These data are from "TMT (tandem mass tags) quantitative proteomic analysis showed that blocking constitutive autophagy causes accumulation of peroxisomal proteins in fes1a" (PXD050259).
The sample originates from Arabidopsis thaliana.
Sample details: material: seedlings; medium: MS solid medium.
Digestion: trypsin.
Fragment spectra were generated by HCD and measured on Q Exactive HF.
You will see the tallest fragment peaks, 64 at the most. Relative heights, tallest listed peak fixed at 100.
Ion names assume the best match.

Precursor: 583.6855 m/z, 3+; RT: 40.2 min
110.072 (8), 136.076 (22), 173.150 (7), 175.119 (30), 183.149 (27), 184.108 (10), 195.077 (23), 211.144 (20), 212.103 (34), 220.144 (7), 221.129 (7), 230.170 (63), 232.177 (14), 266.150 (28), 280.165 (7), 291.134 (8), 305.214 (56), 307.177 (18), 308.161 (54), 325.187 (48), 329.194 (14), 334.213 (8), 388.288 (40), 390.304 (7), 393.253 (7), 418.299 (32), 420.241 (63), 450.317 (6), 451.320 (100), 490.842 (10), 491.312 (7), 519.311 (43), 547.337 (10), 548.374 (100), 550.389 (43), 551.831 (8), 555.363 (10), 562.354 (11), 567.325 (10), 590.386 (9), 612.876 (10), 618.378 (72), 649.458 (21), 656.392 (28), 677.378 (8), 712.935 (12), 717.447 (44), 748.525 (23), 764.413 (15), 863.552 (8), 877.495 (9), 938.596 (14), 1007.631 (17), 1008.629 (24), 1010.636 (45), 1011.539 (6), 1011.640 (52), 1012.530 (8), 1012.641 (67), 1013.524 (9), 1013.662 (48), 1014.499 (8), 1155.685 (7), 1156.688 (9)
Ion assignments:
451.320: y(1)
548.374: y(2)
490.842: y(3)^2+
555.363: y(4)^2+
612.876: y(5)^2+
656.392: y(6)^2+
712.935: y(7)^2+
212.103: b(2)
325.187: b(3)
195.077: b(2)-NH3
307.177: b(3)-H2O
308.161: b(3)-NH3
184.108: a(2)
677.378: int DEK[+304.2071]
764.413: int SDEK[+304.2071]
305.214: whole tag
Best match: NPLLSDEK[+304.2071]PK[+304.2071] [0.99]
Calculated monoisotopic mass: 1748.0329 Da
Precursor mass error: +1.0 ppm
Intensity explained: 34%
Bonds covered: 8 of 9
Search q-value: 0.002
Neutral mass: 1748.035 Da
Order not shown by the fragments: N1-P2